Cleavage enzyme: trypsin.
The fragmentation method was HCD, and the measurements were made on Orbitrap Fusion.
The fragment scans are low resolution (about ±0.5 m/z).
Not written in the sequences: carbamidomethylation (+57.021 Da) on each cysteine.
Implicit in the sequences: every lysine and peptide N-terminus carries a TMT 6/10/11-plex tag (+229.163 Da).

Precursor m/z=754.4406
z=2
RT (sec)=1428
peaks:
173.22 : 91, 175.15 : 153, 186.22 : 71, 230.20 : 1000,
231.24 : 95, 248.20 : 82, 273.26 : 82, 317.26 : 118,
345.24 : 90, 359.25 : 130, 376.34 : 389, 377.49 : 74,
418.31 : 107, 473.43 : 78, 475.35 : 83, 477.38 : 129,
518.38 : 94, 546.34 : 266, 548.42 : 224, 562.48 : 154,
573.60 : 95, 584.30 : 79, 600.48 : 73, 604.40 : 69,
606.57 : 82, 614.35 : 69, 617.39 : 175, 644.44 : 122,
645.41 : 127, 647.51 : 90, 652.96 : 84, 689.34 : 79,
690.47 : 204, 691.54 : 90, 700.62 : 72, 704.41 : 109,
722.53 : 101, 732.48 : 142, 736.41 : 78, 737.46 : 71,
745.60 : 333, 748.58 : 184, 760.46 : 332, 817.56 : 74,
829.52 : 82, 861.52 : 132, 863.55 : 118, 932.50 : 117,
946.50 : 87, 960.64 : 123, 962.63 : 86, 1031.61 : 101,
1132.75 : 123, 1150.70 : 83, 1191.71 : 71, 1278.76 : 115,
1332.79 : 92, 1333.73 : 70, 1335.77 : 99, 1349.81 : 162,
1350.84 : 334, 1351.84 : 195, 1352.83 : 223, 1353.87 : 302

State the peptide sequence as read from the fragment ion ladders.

A precursor at m/z 754.4406 with charge 2+ means a neutral mass of 1506.867 Da.

y ions: C-terminus first, starting mass water plus a proton (19.018):
y1 376.34: +357.32 = K(+229.16)
y2 477.38: +101.04 = T
y3 548.42: +71.04 = A
y4 647.51: +99.09 = V
y5 748.58: +101.07 = T
y6 863.55: +114.97 = D
y7 962.63: +99.08 = V
y9 1191.71: +229.08 = perhaps D + N, or Q + T (order unknown)
How far from the last y ion to MH+? 316.16 = S with the terminal +229.16

b ladder, read from the N-terminal end, beginning with a proton (1.007):
b1 317.26: +316.25 = S with the terminal +229.16
b2 418.31: +101.05 = T
b3 546.34: +128.03 = Q
b4 645.41: +99.07 = V
b5 760.46: +115.05 = D
b6 861.52: +101.06 = T
b7 960.64: +99.12 = V
b8 1031.61: +70.97 = A
b9 1132.75: +101.14 = T
(MH+ - H2O) less the final b ion: 357.11 = K(+229.16)

It matches STQVDTVATK, which is 1506.866 Da by calculation.

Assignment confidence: 0.99
Ion assignments: y1 (376.34); precursor-H2O²⁺ (745.60); b5 (760.46); b3 (546.34); y3 (548.42); y5 (748.58); a4 (617.39); a5 (732.48); b6 (861.52); y1-NH3 (359.25); y2 (477.38); b4 (645.41); b9 (1132.75); b7 (960.64); y6 (863.55); b1 (317.26); b2 (418.31); b8 (1031.61); a3 (518.38); y4 (647.51); y7 (962.63); y1 13C (377.49); y9 (1191.71)